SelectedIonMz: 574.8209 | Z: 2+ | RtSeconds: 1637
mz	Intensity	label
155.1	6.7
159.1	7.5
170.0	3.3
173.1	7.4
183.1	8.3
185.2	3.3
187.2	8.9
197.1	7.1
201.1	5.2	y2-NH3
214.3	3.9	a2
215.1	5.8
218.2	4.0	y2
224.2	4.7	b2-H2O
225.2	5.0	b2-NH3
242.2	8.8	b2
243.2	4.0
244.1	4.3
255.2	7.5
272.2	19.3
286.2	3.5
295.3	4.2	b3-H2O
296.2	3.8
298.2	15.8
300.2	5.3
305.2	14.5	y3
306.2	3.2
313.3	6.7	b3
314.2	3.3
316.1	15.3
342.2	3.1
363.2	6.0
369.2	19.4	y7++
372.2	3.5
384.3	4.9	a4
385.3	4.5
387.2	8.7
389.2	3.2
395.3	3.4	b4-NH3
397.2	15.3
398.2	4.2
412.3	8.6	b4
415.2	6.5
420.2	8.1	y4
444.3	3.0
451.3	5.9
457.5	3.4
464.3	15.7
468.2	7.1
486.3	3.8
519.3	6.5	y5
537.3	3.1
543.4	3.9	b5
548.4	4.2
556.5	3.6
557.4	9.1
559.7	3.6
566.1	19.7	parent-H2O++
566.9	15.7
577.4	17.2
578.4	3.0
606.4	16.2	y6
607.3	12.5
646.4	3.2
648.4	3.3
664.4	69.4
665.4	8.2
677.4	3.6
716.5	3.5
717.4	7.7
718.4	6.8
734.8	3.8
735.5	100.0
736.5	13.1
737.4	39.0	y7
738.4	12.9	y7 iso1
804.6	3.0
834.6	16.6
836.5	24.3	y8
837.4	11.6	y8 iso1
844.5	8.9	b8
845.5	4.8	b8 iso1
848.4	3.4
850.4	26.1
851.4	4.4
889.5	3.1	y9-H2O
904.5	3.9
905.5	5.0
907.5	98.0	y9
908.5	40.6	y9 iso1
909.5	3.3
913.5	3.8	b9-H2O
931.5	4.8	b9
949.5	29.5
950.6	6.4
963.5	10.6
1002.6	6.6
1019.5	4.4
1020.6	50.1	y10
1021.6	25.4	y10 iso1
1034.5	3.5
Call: KLAVMSVDSAK [0.99]
Mods: none | Chemical formula: C49H89N13O16S | Neutral mass: 1147.627 Da

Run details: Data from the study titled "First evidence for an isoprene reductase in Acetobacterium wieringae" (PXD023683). Sample conditions: organism: enrichment culture (Acetobacterium wieringae and Comamonas sp.); material: cells; medium: H2/bicarbonate minimal medium; treatment: no isoprene; time: 10 days. Digestion enzyme: trypsin. Spectra were acquired by HCD fragmentation; the instrument was Orbitrap Fusion Lumos. Fragment tolerance: 0.5 m/z.